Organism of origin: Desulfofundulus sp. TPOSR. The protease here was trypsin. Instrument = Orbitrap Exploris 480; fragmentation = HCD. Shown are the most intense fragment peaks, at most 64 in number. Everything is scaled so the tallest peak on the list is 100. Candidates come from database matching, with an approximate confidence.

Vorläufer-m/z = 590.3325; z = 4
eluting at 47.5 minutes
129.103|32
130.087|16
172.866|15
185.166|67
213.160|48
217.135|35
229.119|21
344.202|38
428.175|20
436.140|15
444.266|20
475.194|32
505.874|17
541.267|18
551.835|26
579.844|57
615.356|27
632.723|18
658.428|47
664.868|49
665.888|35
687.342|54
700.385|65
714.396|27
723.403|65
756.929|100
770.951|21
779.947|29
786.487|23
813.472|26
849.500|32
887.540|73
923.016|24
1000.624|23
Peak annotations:
y7	658.428
y8 +Q	786.487
y9 +T	887.540
y9++	444.266
y10 +I	1000.624
y12++ +GT	579.844
y13++ +A	615.356
y14++ +T	665.888
y15++ +D	723.403
y16++ +I	779.947
b2 +VI	213.160
b3 +M	344.202
b6 +IDD	687.342
y1-H2O	129.103
y1-NH3	130.087
y15-H2O++	714.396
y16-H2O++	770.951
a2	185.166
internal ID	229.119
Ranked matches:
1. VIMIDDIIDTAGTITQGAAALKK (very strong)
Chemical formula: C103H180N26O34S; Theoretical neutral mass: 2357.2876 Da; Mass error: +5.6 ppm; Bonds covered: 12 of 22; Protein: Ribose-phosphate pyrophosphokinase (prs, A0A1M6CUL5); Neutral mass: 2357.301 Da